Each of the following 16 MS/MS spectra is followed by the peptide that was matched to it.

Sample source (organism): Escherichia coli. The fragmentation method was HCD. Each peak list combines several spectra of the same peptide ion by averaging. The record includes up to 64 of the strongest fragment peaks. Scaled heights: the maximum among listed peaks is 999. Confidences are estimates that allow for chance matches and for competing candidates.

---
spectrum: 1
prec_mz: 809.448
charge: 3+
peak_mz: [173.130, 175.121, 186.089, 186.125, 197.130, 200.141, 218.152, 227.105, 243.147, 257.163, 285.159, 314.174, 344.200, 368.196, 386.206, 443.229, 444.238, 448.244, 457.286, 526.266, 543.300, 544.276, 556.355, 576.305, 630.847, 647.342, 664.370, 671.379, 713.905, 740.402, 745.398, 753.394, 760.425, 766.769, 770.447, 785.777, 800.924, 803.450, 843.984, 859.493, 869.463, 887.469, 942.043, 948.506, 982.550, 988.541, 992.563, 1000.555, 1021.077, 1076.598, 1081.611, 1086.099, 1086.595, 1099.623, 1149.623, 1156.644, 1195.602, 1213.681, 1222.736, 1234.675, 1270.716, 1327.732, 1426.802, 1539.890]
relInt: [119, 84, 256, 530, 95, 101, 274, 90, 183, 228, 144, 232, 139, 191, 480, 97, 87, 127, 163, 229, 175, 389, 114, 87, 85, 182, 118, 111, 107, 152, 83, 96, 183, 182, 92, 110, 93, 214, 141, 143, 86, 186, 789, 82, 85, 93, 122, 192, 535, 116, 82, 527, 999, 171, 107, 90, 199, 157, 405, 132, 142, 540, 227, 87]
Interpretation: AGKEGTPVFLVGGKPEVLAQTEAK
Est. probability: 99%
Molecular formula: C109H180N28O34; Cleavages seen: 19 of 23; Order not fixed by the main ion series: P7-V8, G13-K14, T21-E22, A23-K24
Labelled peaks:
mz,ion
218.15,y2
448.24,y4
576.31,y5
647.34,y6
760.43,y7
859.49,y8
988.54,y9
543.30,y10^2
1270.72,y12
1327.73,y13
664.37,y13^2
1426.80,y14
713.91,y14^2
1539.89,y15
770.45,y15^2
843.98,y16^2
942.04,y18^2
992.56,y19^2
1021.08,y20^2
766.77,y22^3
785.78,y23^3
257.16,b3
386.21,b4
443.23,b5
544.28,b6
740.40,b8
887.47,b9
444.24,b9^2
1000.56,b10
1099.62,b11
1156.64,b12
671.38,b14^2
200.14,y2-18
1076.60,y21-18^2
368.20,b4-18
526.27,b6-18
869.46,b9-18
982.55,b10-18
1081.61,b11-18
803.45,p-18^3
1213.68,p^2
186.13,int. GK
197.13,int. PV
227.11,int. PE
243.15,int. GGK
344.20,int. PVF
457.29,int. PVFL
556.36,int. PVFLV

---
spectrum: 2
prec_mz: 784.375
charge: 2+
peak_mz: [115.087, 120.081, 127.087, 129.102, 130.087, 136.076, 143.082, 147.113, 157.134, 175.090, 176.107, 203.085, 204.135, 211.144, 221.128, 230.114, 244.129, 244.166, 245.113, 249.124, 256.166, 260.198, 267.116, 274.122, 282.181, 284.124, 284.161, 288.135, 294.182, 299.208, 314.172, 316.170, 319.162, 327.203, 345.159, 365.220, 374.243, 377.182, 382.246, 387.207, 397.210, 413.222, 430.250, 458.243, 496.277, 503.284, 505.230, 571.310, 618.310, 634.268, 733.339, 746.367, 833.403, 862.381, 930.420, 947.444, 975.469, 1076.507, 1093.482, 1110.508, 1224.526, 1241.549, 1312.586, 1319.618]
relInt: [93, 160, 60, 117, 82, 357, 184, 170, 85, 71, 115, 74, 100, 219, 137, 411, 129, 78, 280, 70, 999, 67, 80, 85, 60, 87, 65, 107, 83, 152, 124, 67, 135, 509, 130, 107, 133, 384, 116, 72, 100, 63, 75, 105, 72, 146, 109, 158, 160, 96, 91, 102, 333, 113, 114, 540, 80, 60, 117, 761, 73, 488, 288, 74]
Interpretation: AALAMYNSQDENIK
Est. probability: 99%
Molecular formula: C66H106N18O24S; Cleavages seen: 12 of 13; Order not fixed by the main ion series: none
Labelled peaks:
mz,ion
147.11,y1
260.20,y2
374.24,y3
503.28,y4
618.31,y5
746.37,y6
833.40,y7
947.44,y8
1110.51,y9
1241.55,y10
1312.59,y11
143.08,b2
256.17,b3
327.20,b4
458.24,b5
129.10,y1-18
130.09,y1-17
930.42,y8-17
1093.48,y9-17
1224.53,y10-17
115.09,a2
299.21,a4
430.25,a5
175.09,int. AM-28
203.09,int. AM
316.17,int. LAM
387.21,int. ALAM
136.08,Y immonium

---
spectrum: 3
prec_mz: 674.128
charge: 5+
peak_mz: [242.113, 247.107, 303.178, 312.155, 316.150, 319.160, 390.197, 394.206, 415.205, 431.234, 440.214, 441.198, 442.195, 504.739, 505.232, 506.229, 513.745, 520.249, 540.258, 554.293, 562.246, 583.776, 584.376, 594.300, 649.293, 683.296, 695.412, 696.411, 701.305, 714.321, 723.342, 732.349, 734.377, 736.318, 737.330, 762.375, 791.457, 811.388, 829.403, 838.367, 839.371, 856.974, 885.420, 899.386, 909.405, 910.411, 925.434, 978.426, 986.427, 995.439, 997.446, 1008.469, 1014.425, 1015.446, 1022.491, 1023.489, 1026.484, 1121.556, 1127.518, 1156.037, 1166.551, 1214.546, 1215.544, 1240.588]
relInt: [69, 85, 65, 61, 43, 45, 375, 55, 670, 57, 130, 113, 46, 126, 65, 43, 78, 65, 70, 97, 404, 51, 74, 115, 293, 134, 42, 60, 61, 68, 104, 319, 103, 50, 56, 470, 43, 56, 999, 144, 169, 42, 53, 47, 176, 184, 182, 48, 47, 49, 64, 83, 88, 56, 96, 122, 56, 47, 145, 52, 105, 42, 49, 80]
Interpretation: AHPDVELYTASIDQGLN[Deamidated]EHGYIIPGLGDAGDK
Est. probability: 90%
Molecular formula: C148H224N38O52; Cleavages seen: 10 of 31; Order not fixed by the main ion series: A1-V5, A10-I23, G25-L26, G27-D28, G30-K32
Labelled peaks:
mz,ion
319.16,y3
390.20,y4
562.25,y6
732.35,y8
829.40,y9
415.21,y9^2
520.25,b5
649.29,b6
762.38,b7
925.43,b8
1026.48,b9
513.75,b9^2
811.39,y9-18
1008.47,b9-18
504.74,b9-18^2
540.26,b10-18^2
1166.55,b11-18
583.78,b11-18^2
734.38,a7
312.16,int. PDV
316.15,int. SID
440.21,int. PGLGD
441.20,int. PDVE
442.20,int. PDVE+i
505.23,b9-18^2+i

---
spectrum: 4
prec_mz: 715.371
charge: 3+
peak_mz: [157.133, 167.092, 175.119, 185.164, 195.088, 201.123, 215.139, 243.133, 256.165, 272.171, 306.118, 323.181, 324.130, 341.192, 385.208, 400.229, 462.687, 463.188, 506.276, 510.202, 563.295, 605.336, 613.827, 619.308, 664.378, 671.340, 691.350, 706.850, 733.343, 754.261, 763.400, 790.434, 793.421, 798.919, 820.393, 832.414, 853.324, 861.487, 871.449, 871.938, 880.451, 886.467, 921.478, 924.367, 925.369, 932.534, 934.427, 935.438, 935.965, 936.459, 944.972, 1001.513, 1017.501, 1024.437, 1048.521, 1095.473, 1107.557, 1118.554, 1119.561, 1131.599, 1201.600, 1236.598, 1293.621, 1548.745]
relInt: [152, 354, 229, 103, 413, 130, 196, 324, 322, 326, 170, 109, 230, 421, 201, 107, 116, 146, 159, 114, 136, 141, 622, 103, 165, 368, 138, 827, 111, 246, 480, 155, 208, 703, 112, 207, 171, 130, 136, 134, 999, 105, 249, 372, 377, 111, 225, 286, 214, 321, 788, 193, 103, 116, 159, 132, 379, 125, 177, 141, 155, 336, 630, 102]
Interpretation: AAIEYAIAN[Deamidated]DRDSVTLVHKG
Est. probability: 90%
Molecular formula: C93H150N26O32; Cleavages seen: 8 of 19; Order not fixed by the main ion series: I7-A8, D10-V17, H18-G20
Labelled peaks:
mz,ion
341.19,y3
613.83,y11^2
671.34,y12^2
763.40,y14^2
798.92,y15^2
880.45,y16^2
944.97,y17^2
1001.51,y18^2
256.17,b3
385.21,b4
619.31,b6
323.18,y3-18
871.45,y16-18^2
871.94,y16-17^2
935.97,y17-18^2
936.46,y17-17^2
201.12,int. VT
215.14,int. TL
243.13,int. IE

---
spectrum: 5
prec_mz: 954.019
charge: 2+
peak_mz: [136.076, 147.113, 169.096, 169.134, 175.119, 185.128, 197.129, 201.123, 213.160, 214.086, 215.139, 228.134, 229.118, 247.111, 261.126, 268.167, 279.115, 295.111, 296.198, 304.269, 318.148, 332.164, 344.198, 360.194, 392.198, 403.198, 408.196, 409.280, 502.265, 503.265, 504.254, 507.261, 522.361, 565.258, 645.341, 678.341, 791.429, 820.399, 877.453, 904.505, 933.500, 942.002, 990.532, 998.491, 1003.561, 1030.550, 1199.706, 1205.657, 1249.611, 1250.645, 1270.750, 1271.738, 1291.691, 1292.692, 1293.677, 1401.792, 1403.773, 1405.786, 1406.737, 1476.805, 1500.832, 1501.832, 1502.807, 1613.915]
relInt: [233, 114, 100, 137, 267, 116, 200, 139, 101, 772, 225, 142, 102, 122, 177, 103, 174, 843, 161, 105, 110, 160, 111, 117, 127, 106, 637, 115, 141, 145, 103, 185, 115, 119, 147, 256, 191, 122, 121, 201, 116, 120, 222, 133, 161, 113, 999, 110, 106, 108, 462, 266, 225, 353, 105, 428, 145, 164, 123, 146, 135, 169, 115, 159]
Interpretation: ALM[Oxidation]VAISTLLN[Deamidated]FIQEAR
Est. probability: 90%
Molecular formula: C85H143N21O26S; Cleavages seen: 9 of 16; Order not fixed by the main ion series: A1-L2, T8-F12, Q14-A16
Labelled peaks:
mz,ion
175.12,y1
503.27,y4
1205.66,y10
1292.69,y11
1405.79,y12
1476.81,y13
185.13,b2
332.16,b3
502.27,b5
1291.69,b12
268.17,b3-64
1293.68,y11+i

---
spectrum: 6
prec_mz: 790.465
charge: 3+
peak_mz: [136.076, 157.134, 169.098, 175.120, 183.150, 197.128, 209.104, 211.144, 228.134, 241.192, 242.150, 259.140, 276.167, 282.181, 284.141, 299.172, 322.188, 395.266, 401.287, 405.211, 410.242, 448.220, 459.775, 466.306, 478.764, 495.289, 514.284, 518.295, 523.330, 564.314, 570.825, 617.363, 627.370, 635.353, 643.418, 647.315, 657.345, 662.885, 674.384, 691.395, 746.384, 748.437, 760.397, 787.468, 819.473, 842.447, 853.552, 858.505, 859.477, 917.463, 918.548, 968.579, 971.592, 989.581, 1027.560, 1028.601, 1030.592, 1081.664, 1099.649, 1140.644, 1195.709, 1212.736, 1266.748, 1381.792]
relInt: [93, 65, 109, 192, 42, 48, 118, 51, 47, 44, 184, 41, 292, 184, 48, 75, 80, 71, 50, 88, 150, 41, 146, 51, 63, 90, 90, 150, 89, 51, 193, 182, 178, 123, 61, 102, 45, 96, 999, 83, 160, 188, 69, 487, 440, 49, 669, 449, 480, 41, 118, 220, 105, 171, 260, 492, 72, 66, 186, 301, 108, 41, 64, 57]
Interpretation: AHILEALAVALAN[Deamidated]IDPIIELIR
Est. probability: 99%
Molecular formula: C109H185N27O31; Cleavages seen: 14 of 21; Order not fixed by the main ion series: A1-H2, L4-E5, L11-N13, P16-I17, I18-E19
Labelled peaks:
mz,ion
175.12,y1
401.29,y3
643.42,y5
853.55,y7
968.58,y8
1081.66,y9
209.10,b2
322.19,b3
564.31,b5
635.35,b6
748.44,b7
819.47,b8
410.24,b8^2
918.55,b9
459.78,b9^2
989.58,b10
495.29,b10^2
242.15,int. AVA

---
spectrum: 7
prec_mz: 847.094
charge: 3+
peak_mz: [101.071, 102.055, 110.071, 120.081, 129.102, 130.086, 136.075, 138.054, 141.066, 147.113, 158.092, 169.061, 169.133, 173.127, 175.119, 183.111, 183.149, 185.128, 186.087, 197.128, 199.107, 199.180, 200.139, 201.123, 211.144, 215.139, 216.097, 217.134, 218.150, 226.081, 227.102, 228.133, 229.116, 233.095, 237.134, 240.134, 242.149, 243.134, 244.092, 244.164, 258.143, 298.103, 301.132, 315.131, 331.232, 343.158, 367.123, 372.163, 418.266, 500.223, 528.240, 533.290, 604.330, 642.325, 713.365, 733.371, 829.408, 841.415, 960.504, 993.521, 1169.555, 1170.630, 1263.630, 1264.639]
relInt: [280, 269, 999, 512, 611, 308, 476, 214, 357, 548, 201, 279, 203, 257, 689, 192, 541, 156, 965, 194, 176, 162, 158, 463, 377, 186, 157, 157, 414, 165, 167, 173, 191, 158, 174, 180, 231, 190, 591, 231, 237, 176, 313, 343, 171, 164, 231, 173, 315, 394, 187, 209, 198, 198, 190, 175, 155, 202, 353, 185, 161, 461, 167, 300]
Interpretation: ANEN[Deamidated]VELVHYAQPLLNEADSLAK
Est. probability: 90%
Lower-ranked matches: ANENVELVHYAQ[Deamidated]PLLNEADSLAK (10%)
The doubt is over which residue is modified.
Molecular formula: C111H175N29O39; Cleavages seen: 11 of 22; Order not fixed by the main ion series: A1-N2, N4-Q12, P13-L14, L15-N16
Labelled peaks, assuming the first:
mz,ion
147.11,y1
218.15,y2
331.23,y3
418.27,y4
533.29,y5
604.33,y6
733.37,y7
960.50,y9
1170.63,y11
186.09,b2
315.13,b3
129.10,y1-18
130.09,y1-17
200.14,y2-18
201.12,y2-17
258.14,y5-18^2
829.41,y8-18
169.06,b2-17
298.10,b3-17
158.09,a2
841.42,p-17^3
183.15,int. PL-28
185.13,int. LA
211.14,int. PL
215.14,int. EL-28
216.10,int. NE-28
226.08,int. NE-18
228.13,int. LN
229.12,int. VE
237.13,int. VH
243.13,int. EL
244.09,int. NE
301.13,int. HY
372.16,int. HYA
500.22,int. HYAQ
101.07,Q immonium
102.06,E immonium
110.07,H immonium
136.08,Y immonium

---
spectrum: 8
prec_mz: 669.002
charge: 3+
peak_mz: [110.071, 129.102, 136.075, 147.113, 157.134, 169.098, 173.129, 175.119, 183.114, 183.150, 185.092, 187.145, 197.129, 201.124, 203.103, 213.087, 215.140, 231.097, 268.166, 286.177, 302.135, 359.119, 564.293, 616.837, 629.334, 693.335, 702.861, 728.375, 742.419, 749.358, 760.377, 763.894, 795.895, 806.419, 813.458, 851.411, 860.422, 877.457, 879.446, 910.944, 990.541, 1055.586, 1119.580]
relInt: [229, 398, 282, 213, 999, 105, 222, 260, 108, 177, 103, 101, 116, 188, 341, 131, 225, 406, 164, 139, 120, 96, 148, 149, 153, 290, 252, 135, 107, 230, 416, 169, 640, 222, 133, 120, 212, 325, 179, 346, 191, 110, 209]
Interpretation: ALTEAN[Deamidated]GDIELAIENM[Oxidation]RK
Est. probability: 99%
Molecular formula: C83H141N23O32S; Cleavages seen: 13 of 17; Order not fixed by the main ion series: A1-L2, G7-D8, N15-R17
Labelled peaks:
mz,ion
147.11,y1
564.29,y4
693.34,y5
806.42,y6
877.46,y7
990.54,y8
1119.58,y9
616.84,y10^2
702.86,y12^2
760.38,y13^2
795.90,y14^2
860.42,y15^2
910.94,y16^2
286.18,b3
129.10,y1-18
629.33,y5-64
742.42,y6-64
813.46,y7-64
1055.59,y9-64
728.38,y13-64^2
763.89,y14-64^2
851.41,y15-18^2
268.17,b3-18
157.13,a2
187.15,int. LT-28
197.13,int. LT-18
203.10,int. TE-28
213.09,int. TE-18
215.14,int. LT
231.10,int. TE
302.14,int. TEA
359.12,int. AN[Deamidated]GD

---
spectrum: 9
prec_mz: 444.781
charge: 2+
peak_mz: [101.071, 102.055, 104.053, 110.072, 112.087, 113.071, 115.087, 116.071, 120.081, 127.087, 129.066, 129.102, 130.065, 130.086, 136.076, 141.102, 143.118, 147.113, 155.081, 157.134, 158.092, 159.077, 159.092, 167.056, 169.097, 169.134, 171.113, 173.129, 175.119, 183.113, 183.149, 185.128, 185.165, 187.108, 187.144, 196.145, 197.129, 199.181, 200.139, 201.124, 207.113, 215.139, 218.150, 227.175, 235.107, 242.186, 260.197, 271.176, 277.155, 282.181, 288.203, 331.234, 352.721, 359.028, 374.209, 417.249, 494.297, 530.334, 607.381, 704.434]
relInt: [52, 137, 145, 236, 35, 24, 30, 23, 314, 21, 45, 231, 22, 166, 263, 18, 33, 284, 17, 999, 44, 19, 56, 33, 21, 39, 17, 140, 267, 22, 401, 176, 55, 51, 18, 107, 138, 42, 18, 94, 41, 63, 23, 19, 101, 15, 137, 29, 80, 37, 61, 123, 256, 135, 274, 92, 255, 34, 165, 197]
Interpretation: AIPLYAIK
Est. probability: 99%
Molecular formula: C44H73N9O10; Cleavages seen: 6 of 7; Order not fixed by the main ion series: A1-I2
Labelled peaks:
mz,ion
147.11,y1
260.20,y2
331.23,y3
494.30,y4
607.38,y5
704.43,y6
352.72,y6^2
185.13,b2
282.18,b3
129.10,y1-18
130.09,y1-17
242.19,y2-18
157.13,a2
207.11,int. YA-28
235.11,int. YA
277.16,int. LY
374.21,int. PLY
136.08,Y immonium

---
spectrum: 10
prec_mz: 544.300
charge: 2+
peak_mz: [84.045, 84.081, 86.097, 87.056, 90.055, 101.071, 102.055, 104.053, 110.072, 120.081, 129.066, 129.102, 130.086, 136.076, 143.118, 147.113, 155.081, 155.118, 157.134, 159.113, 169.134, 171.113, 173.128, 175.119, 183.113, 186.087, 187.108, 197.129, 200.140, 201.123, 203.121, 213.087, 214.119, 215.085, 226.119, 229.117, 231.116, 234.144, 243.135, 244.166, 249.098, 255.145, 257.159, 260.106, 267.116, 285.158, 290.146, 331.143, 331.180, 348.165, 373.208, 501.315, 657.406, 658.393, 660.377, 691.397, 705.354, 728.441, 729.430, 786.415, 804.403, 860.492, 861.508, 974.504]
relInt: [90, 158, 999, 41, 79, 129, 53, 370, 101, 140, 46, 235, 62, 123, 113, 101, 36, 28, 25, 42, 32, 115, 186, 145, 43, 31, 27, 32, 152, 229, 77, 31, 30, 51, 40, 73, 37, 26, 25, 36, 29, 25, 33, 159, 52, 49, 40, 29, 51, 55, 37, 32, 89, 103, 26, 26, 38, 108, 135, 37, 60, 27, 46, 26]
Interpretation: AGMVAGVIVN[Deamidated]R
Est. probability: 99%
Molecular formula: C46H82N14O14S; Cleavages seen: 6 of 10; Order not fixed by the main ion series: A1-G2, G6-V9
Labelled peaks:
mz,ion
175.12,y1
290.15,y2
658.39,y6
729.43,y7
129.07,b2
260.11,b3
101.07,a2
86.10,L/I immonium
104.05,M immonium

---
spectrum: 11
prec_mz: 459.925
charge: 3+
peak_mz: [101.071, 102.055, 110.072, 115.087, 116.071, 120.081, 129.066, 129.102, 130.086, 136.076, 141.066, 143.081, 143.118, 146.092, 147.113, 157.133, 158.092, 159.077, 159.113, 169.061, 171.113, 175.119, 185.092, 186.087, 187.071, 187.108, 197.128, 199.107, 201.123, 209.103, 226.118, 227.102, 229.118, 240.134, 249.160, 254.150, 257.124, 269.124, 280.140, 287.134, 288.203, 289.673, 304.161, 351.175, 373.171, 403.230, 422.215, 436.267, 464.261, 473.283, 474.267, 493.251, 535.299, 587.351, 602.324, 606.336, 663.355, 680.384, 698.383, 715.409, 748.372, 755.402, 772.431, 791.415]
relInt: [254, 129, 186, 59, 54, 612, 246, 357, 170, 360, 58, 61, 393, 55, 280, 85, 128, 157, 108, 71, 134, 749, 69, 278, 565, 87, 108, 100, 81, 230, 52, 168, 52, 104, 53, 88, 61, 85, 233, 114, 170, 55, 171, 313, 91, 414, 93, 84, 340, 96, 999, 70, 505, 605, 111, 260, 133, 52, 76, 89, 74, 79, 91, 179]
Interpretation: AHAAIAAGQLAVER
Est. probability: 99%
Molecular formula: C59H100N20O18; Cleavages seen: 12 of 13; Order not fixed by the main ion series: A1-H2
Labelled peaks:
mz,ion
175.12,y1
304.16,y2
403.23,y3
474.27,y4
587.35,y5
715.41,y6
772.43,y7
209.10,b2
280.14,b3
351.18,b4
464.26,b5
535.30,b6
606.34,b7
663.36,b8
791.42,b9
602.32,b13^2
158.09,y1-17
287.13,y2-17
698.38,y6-17
755.40,y7-17
436.27,a5
115.09,int. AA-28
129.07,int. AG
143.08,int. AA
143.12,int. AV-28
171.11,int. AV
186.09,int. GQ
201.12,int. VE-28
229.12,int. VE
257.12,int. AGQ
101.07,Q immonium
102.06,E immonium
110.07,H immonium

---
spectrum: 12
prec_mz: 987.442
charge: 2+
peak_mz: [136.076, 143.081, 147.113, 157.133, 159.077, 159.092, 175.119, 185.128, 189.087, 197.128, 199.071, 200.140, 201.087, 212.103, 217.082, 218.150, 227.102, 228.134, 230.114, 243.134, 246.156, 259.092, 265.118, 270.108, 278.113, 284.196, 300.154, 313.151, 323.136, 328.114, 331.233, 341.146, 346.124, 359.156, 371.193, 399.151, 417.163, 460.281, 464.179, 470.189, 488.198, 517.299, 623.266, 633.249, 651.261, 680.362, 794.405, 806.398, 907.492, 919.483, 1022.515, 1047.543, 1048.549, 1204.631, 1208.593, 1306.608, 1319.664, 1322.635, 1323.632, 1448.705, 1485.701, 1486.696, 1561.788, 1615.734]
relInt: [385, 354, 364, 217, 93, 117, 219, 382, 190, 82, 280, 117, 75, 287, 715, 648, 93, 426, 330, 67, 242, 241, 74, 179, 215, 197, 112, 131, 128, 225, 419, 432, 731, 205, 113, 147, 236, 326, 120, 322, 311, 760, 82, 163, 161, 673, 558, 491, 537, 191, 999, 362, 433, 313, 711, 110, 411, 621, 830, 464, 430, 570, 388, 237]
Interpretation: AASEEYN[Deamidated]WDLNYGEIAK
Est. probability: 99%
Molecular formula: C88H124N20O32; Cleavages seen: 15 of 16; Order not fixed by the main ion series: none
Labelled peaks:
mz,ion
147.11,y1
218.15,y2
331.23,y3
460.28,y4
517.30,y5
680.36,y6
794.41,y7
907.49,y8
1022.52,y9
1208.59,y10
1323.63,y11
1486.70,y12
1615.73,y13
143.08,b2
230.11,b3
359.16,b4
488.20,b5
651.26,b6
200.14,y2-18
212.10,b3-18
341.15,b4-18
470.19,b5-18
633.25,b6-18
623.27,a6
157.13,int. IA-28
159.08,int. AS
185.13,int. IA
189.09,int. SE-28
199.07,int. SE-18
217.08,int. SE
228.13,int. LN
243.13,int. EI
259.09,int. EE
278.11,int. NY
300.15,int. GEI
328.11,int. SEE-18
346.12,int. SEE
371.19,int. GEIA
417.16,int. ASEE
464.18,int. NYGE
136.08,Y immonium
159.09,W immonium

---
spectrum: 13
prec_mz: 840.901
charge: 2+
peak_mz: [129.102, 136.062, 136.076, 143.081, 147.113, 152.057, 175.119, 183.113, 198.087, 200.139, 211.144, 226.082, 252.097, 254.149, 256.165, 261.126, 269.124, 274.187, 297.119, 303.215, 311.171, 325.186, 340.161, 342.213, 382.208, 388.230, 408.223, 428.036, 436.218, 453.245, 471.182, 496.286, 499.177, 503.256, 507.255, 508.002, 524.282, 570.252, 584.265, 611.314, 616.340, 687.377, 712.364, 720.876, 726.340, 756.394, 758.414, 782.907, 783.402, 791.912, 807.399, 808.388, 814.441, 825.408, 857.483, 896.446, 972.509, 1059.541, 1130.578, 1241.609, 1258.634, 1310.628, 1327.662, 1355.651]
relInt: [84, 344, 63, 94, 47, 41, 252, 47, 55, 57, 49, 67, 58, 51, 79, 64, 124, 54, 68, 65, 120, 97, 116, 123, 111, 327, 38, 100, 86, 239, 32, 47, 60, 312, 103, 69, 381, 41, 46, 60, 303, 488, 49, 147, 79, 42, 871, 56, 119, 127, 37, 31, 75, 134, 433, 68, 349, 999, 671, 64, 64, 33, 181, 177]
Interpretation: AAIS[Phospho]QASDVAALDNVR
Est. probability: 99%
Molecular formula: C66H114N21O28P; Cleavages seen: 14 of 15; Order not fixed by the main ion series: none
Labelled peaks:
mz,ion
175.12,y1
274.19,y2
388.23,y3
503.26,y4
616.34,y5
687.38,y6
758.41,y7
857.48,y8
972.51,y9
1059.54,y10
1130.58,y11
1258.63,y12
143.08,b2
256.17,b3
1241.61,y12-17
1327.66,y13-98
720.88,y14-98^2
756.39,y15-98^2
325.19,b4-98
453.25,b5-98
524.28,b6-98
611.31,b7-98
726.34,b8-98
825.41,b9-98
896.45,b10-98
791.91,p-98^2

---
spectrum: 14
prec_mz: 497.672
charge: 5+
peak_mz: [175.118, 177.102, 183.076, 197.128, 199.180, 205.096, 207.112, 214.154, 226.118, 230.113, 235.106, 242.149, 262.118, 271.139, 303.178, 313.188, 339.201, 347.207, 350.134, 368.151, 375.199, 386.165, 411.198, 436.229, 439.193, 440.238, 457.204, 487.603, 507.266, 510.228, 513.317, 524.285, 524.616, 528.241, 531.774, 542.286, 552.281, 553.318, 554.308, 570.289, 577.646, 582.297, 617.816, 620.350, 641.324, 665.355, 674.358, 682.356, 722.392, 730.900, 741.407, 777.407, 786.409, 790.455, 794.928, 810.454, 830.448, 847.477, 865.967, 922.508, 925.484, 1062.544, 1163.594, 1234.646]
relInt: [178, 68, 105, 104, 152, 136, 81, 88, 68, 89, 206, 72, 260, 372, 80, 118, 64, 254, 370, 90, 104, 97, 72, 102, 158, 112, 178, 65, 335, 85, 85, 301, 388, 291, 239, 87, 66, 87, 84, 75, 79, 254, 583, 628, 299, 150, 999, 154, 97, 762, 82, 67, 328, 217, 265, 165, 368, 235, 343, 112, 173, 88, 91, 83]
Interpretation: AGAAN[Deamidated]AALLAAQILATHDKELHQR
Est. probability: 99%
Molecular formula: C107H178N34O34; Cleavages seen: 20 of 23; Order not fixed by the main ion series: A1-A4
Labelled peaks:
mz,ion
175.12,y1
303.18,y2
440.24,y3
553.32,y4
682.36,y5
810.45,y6
925.48,y7
1062.54,y8
531.77,y8^2
1163.59,y9
582.30,y9^2
617.82,y10^2
674.36,y11^2
730.90,y12^2
487.60,y12^3
794.93,y13^2
830.45,y14^2
865.97,y15^2
577.65,y15^3
922.51,y16^2
271.14,b4
386.17,b5
457.20,b6
528.24,b7
641.32,b8
722.39,y12-17^2
786.41,y13-17^2
368.15,b5-18
439.19,b6-18
510.23,b7-18
214.15,int. QI-28
242.15,int. QI
313.19,int. AQI

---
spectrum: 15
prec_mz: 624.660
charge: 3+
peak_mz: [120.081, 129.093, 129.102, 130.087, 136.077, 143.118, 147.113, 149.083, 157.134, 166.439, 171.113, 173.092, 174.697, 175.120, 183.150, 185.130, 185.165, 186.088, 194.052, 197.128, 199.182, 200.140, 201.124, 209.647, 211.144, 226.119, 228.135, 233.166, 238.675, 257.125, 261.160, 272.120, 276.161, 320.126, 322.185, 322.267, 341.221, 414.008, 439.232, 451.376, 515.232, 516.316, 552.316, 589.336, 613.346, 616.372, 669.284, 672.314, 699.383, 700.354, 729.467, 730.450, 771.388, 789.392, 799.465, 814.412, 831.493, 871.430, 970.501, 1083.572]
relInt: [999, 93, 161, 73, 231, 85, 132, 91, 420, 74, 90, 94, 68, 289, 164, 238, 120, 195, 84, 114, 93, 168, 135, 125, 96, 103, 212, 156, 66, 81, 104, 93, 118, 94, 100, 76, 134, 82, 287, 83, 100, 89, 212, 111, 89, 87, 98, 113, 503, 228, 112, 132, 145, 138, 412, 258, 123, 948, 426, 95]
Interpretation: AAFGNAASVLVGDFIYTR
Est. probability: 99%
Molecular formula: C86H130N22O25; Cleavages seen: 8 of 17; Order not fixed by the main ion series: A1-V9, Y16-T17
Labelled peaks:
mz,ion
175.12,y1
439.23,y3
552.32,y4
699.38,y5
814.41,y6
871.43,y7
970.50,y8
1083.57,y9
789.39,b9
515.23,b6-17
672.31,b8-18
771.39,b9-18
186.09,int. NA
233.17,int. FI-28
257.13,int. NAA
261.16,int. FI
272.12,int. VGD
320.13,int. GDF
120.08,F immonium
136.08,Y immonium

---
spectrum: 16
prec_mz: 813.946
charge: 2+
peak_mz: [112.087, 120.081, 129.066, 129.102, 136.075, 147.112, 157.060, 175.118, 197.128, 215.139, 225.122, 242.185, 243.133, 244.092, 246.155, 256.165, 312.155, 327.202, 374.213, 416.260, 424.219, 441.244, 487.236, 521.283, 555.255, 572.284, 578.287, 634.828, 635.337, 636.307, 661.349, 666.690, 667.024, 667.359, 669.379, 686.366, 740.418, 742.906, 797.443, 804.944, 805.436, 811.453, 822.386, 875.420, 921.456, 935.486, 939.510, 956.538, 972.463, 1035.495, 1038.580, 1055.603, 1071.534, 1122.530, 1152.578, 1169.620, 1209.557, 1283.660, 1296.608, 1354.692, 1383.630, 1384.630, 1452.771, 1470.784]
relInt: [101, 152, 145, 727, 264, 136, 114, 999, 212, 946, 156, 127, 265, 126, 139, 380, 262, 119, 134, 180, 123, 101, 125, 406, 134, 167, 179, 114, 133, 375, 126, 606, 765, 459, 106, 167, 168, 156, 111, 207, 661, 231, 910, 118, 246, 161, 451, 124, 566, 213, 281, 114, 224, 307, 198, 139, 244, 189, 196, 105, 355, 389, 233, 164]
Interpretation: AALANMVQAAQNLRR
Est. probability: 99%
Molecular formula: C67H119N25O20S; Cleavages seen: 7 of 14; Order not fixed by the main ion series: Q8-R14
Labelled peaks:
mz,ion
175.12,y1
956.54,y8
1055.60,y9
686.37,y12^2
742.91,y13^2
256.17,b3
327.20,b4
441.24,b5
572.28,b6
1452.77,b14
669.38,y5-17
740.42,y6-17
811.45,y7-17
939.51,y8-17
1038.58,y9-17
1169.62,y10-17
1283.66,y11-17
1354.69,y12-17
424.22,b5-17
555.26,b6-17
804.94,p-18^2
805.44,p-17^2
112.09,R-17 immonium